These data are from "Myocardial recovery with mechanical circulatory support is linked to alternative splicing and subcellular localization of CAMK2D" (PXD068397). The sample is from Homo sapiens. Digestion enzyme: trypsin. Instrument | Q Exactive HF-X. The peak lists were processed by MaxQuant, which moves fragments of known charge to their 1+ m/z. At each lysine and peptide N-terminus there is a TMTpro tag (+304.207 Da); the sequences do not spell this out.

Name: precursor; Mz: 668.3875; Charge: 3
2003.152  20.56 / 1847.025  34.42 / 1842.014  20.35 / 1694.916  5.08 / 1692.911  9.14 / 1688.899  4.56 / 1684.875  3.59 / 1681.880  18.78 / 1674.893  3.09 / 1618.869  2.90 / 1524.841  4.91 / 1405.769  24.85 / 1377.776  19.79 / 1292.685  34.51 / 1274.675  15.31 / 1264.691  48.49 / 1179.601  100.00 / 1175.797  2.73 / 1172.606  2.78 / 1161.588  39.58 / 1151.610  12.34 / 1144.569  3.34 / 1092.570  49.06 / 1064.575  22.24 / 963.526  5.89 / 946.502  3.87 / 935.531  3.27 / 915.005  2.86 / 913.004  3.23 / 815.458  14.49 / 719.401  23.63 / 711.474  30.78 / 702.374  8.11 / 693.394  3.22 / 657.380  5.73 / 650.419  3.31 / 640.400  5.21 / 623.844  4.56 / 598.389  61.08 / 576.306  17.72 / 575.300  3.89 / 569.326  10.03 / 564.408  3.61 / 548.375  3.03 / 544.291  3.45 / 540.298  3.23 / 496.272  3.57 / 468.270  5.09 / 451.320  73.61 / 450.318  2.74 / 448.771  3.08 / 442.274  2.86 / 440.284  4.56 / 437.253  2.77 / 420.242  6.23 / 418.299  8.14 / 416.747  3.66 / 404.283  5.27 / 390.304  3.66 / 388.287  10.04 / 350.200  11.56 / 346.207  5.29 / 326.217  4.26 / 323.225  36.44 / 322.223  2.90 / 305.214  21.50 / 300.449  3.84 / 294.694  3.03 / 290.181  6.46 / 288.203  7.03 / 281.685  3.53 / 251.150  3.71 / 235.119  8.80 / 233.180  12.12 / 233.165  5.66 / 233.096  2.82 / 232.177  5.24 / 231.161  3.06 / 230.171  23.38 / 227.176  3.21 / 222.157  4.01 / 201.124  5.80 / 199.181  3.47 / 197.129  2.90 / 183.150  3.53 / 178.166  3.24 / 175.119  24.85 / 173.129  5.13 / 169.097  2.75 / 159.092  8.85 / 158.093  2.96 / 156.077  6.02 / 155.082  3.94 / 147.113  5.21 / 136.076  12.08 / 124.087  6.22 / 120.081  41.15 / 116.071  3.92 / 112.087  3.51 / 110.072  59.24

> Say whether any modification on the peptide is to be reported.
None to report.

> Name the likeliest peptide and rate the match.
REEIMESILFK
Confidence: high
Alternatives: none in contention

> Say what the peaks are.
112.087 = imm R-17, 120.081 = imm F, 173.129 = internal SI-28, 199.181 = internal IL-28, 201.124 = internal SI, 227.176 = internal IL, 231.161 = b1^2, 305.214 = whole tag, 416.747 = b4^2, 451.320 = y1, 598.389 = y2, 702.374 = b3-17, 711.474 = y3, 719.401 = b3, 815.458 = b4-17, 935.531 = a5, 946.502 = b5-17, 963.526 = b5, 1064.575 = a6, 1092.570 = b6, 1151.610 = a7, 1161.588 = b7-18, 1179.601 = b7, 1264.691 = a8, 1274.675 = b8-18, 1292.685 = b8, 1377.776 = a9, 1405.769 = b9, 1524.841 = y10-18, 2003.152 = p

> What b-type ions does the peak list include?
b1, b3, b4, b5, b6, b7, b8 and b9.